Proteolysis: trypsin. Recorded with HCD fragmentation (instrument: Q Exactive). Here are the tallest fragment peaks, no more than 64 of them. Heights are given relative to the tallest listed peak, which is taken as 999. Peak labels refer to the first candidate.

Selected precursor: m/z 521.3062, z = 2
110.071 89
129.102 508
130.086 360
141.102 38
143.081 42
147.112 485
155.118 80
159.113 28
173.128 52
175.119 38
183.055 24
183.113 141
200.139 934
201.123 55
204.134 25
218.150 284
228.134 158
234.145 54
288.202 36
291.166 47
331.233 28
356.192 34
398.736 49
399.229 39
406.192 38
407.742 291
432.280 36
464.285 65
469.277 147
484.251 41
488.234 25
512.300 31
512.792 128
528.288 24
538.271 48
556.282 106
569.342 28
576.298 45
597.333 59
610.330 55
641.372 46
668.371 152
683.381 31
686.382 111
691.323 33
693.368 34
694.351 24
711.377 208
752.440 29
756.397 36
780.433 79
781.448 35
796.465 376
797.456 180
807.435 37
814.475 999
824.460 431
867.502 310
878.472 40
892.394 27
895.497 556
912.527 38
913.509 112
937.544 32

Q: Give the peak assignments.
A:
m/z 814.475: y7
m/z 200.139: a2
m/z 895.497: b8
m/z 129.102: y1-H2O
m/z 147.112: y1
m/z 824.460: b7
m/z 796.465: y7-H2O
m/z 130.086: y1-NH3
m/z 867.502: a8
m/z 407.742: y7++
m/z 218.150: y2
m/z 711.377: b6
m/z 797.456: y7-NH3
m/z 228.134: b2
m/z 668.371: internal-PRETLA
m/z 512.792: prec-NH3++
m/z 464.285: y8++
m/z 597.333: internal-PRETL
m/z 201.123: y2-NH3
m/z 610.330: b5
m/z 398.736: y7-H2O++
m/z 484.251: internal-PRET
m/z 878.472: b8-NH3
m/z 399.229: y7-NH3++
m/z 807.435: b7-NH3
m/z 432.280: y4
m/z 693.368: b6-H2O
m/z 356.192: b6++
m/z 683.381: a6
m/z 512.300: prec-H2O++
m/z 331.233: y3
m/z 694.351: b6-NH3

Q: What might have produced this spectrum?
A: NLPRETLAK - 0.99

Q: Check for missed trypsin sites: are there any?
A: The count is 1, after R4.

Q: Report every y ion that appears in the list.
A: y1, y2, y3, y4, y7 and y8.

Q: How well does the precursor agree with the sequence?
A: theoretical_mz=521.3062; error=0.0 ppm.